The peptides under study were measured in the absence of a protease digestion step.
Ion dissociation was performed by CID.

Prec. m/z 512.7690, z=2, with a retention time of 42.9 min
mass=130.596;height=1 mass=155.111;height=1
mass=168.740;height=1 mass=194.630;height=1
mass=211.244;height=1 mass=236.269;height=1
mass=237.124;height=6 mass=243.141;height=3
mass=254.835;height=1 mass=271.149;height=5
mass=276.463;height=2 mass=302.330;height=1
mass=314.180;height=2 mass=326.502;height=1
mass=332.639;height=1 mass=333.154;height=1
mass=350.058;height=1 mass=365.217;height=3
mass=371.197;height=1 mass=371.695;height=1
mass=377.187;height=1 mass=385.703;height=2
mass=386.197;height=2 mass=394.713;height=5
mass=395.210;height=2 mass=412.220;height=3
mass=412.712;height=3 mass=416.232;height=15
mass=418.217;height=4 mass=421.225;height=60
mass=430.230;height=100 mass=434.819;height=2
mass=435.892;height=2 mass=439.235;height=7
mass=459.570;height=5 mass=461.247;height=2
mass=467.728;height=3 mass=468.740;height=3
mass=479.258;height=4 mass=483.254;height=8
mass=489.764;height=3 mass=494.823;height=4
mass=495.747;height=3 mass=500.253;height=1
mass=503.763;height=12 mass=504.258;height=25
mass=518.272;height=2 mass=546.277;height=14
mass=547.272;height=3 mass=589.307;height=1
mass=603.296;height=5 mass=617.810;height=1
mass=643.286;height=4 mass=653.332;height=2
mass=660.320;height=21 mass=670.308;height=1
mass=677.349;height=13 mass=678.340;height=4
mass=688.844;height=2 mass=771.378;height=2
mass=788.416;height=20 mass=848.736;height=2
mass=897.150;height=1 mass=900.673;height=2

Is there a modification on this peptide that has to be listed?
No modification to report.

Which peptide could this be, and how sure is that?
NRFQGGKAF
Assignment confidence: 0.99

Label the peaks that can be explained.
237.124: y2, 271.149: b2, 314.180: internal-GGKA, 333.154: internal-FQG, 365.217: y3, 385.703: b7-H2O++, 386.197: b7-NH3++, 394.713: b7++, 418.217: b3, 421.225: b8-H2O++, 430.230: b8++, 479.258: y5, 503.763: p-H2O++, 504.258: p-NH3++, 546.277: b4, 603.296: b5, 643.286: b6-NH3, 660.320: b6, 771.378: b7-NH3, 788.416: b7

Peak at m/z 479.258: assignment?
The peak at m/z 479.258 is assigned to y5, which represents the last 5 residues (GGKAF), charge 1+.

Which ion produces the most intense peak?
Peak m/z 430.230 -> b8++: the first 8 residues (NRFQGGKA), charge 2+.

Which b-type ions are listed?
b2, b3, b4, b5, b6, b7 and b8.

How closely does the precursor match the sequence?
By calculation the m/z is 512.7698, which means an error of -1.5 ppm.